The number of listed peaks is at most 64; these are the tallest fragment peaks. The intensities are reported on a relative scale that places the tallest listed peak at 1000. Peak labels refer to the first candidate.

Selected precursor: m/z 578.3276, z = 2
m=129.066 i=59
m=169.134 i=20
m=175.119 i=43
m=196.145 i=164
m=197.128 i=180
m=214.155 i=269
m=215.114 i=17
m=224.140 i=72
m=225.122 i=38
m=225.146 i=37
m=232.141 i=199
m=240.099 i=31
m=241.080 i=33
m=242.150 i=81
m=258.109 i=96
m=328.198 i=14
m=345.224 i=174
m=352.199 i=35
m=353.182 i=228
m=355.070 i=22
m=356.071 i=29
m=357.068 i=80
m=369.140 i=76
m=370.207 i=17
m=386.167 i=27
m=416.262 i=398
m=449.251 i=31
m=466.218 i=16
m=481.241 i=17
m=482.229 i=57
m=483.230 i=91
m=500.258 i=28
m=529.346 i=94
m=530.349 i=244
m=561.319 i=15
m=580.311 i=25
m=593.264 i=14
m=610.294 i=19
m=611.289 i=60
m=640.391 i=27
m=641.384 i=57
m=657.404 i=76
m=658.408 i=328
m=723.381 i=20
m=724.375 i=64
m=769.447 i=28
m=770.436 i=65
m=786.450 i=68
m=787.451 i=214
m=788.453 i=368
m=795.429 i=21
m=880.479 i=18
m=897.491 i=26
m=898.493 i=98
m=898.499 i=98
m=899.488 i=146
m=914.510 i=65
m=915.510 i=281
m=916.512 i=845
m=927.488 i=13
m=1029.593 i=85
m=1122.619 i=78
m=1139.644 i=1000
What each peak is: 175.119 (y1 +R), 232.141 (y2 +G), 345.224 (y3 +I), 416.262 (y4 +A), 529.346 (y5 +L), 657.404 (y6 +Q), 786.450 (y7 +E), 914.510 (y8 +Q), 242.150 (b2 +QI), 370.207 (b3 +Q), 215.114 (y2-NH3), 328.198 (y3-NH3), 224.140 (b2-H2O), 225.122 (b2-NH3), 352.199 (b3-H2O), 353.182 (b3-NH3), 481.241 (b4-H2O), 482.229 (b4-NH3), 214.155 (a2), 386.167 (internal QEQ)
Candidates:
1. QIQEQLAIGR 0.99
Calculated mass: 1154.6408 Da
Error: -0.1 ppm
Intensity explained: 27%
Bond coverage: 8 of 9
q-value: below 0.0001
Precursor neutral mass: 1154.641 Da
Residues whose order the peaks leave open: Q1-I2

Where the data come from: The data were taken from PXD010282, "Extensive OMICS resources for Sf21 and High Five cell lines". Species listed for the study: Spodoptera frugiperda and Trichoplusia ni. The sample: strain: High Five; material: cells; extract: tryptic peptides, high pH reversed-phase prefractionated; method: MaxQuant Andromeda peak list, HCD FTMS. Proteolysis: trypsin. The software merged each recognised isotope cluster into one peak at charge 1.